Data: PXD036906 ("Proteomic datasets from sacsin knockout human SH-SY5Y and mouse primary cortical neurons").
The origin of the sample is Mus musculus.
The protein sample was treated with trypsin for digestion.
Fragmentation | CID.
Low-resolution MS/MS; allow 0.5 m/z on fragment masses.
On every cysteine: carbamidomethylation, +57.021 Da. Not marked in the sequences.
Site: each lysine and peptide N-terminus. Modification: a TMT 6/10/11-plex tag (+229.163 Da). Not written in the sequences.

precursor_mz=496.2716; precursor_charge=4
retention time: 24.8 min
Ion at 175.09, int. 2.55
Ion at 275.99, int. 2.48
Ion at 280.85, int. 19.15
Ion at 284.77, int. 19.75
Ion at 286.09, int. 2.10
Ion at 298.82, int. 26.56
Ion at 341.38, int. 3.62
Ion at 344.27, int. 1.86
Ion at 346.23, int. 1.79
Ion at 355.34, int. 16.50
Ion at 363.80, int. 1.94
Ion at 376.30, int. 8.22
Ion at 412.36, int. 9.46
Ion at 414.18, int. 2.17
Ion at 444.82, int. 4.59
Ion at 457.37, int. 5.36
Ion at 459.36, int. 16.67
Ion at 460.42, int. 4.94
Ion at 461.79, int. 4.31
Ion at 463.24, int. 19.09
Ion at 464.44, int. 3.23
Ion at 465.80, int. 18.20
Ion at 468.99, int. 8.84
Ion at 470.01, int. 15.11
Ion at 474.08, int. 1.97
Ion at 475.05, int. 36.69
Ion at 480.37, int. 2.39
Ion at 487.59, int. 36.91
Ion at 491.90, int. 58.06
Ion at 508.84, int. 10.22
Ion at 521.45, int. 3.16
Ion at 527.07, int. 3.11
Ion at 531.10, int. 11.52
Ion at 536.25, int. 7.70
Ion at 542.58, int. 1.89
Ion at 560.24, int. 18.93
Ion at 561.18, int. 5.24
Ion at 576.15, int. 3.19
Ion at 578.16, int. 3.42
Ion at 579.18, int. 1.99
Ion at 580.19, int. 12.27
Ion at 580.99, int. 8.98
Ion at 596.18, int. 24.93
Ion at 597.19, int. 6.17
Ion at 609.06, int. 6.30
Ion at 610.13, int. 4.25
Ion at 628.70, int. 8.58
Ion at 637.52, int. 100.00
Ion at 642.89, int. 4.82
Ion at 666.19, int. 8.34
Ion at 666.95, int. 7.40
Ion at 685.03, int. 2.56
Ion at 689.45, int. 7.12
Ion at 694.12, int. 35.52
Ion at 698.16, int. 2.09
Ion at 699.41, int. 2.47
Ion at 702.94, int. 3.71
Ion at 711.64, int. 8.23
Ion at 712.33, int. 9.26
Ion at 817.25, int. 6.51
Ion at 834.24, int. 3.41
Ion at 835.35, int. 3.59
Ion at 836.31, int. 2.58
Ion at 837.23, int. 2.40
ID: NDHLNVRPSCPSK, almost certain
Chemical formula: C78[13C]8H142N24[15N]2O25S
Calculated mass: 1981.0569 Da
Matched intensity: 63%
Backbone bonds with an ion: 8 of 12
Protein match: A-kinase anchor protein SPHKAP (Sphkap, Q6NSW3)
Position in protein: 1156-1168
Species: Mus musculus
Marked peaks:
Ion at 175.09, int. 2.55 [?]
Ion at 275.99, int. 2.48 [?]
Ion at 280.85, int. 19.15 [y3++]
Ion at 284.77, int. 19.75 [?]
Ion at 286.09, int. 2.10 [?]
Ion at 298.82, int. 26.56 [b3++]
Ion at 341.38, int. 3.62 [?]
Ion at 344.27, int. 1.86 [?]
Ion at 346.23, int. 1.79 [?]
Ion at 355.34, int. 16.50 [b4++]
Ion at 363.80, int. 1.94 [?]
Ion at 376.30, int. 8.22 [y1]
Ion at 412.36, int. 9.46 [b5++]
Ion at 414.18, int. 2.17 [?]
Ion at 444.82, int. 4.59 [?]
Ion at 457.37, int. 5.36 [?]
Ion at 459.36, int. 16.67 [b2]
Ion at 460.42, int. 4.94 [b2 isotope]
Ion at 461.79, int. 4.31 [b6++]
Ion at 463.24, int. 19.09 [y2]
Ion at 464.44, int. 3.23 [?]
Ion at 465.80, int. 18.20 [?]
Ion at 468.99, int. 8.84 [?]
Ion at 470.01, int. 15.11 [?]
Ion at 474.08, int. 1.97 [?]
Ion at 475.05, int. 36.69 [b10+++]
Ion at 480.37, int. 2.39 [?]
Ion at 487.59, int. 36.91 [?]
Ion at 491.90, int. 58.06 [parent-H2O++++]
Ion at 508.84, int. 10.22 [y11+++]
Ion at 521.45, int. 3.16 [?]
Ion at 527.07, int. 3.11 [?]
Ion at 531.10, int. 11.52 [?]
Ion at 536.25, int. 7.70 [?]
Ion at 542.58, int. 1.89 [?]
Ion at 560.24, int. 18.93 [y3]
Ion at 561.18, int. 5.24 [y3 isotope]
Ion at 576.15, int. 3.19 [?]
Ion at 578.16, int. 3.42 [?]
Ion at 579.18, int. 1.99 [?]
Ion at 580.19, int. 12.27 [y8++]
Ion at 580.99, int. 8.98 [?]
Ion at 596.18, int. 24.93 [b3]
Ion at 597.19, int. 6.17 [b3 isotope]
Ion at 609.06, int. 6.30 [?]
Ion at 610.13, int. 4.25 [?]
Ion at 628.70, int. 8.58 [?]
Ion at 637.52, int. 100.00 [y9++]
Ion at 642.89, int. 4.82 [?]
Ion at 666.19, int. 8.34 [?]
Ion at 666.95, int. 7.40 [?]
Ion at 685.03, int. 2.56 [?]
Ion at 689.45, int. 7.12 [?]
Ion at 694.12, int. 35.52 [y10++]
Ion at 698.16, int. 2.09 [?]
Ion at 699.41, int. 2.47 [?]
Ion at 702.94, int. 3.71 [?]
Ion at 711.64, int. 8.23 [?]
Ion at 712.33, int. 9.26 [b10++]
Ion at 817.25, int. 6.51 [?]
Ion at 834.24, int. 3.41 [?]
Ion at 835.35, int. 3.59 [?]
Ion at 836.31, int. 2.58 [?]
Ion at 837.23, int. 2.40 [?]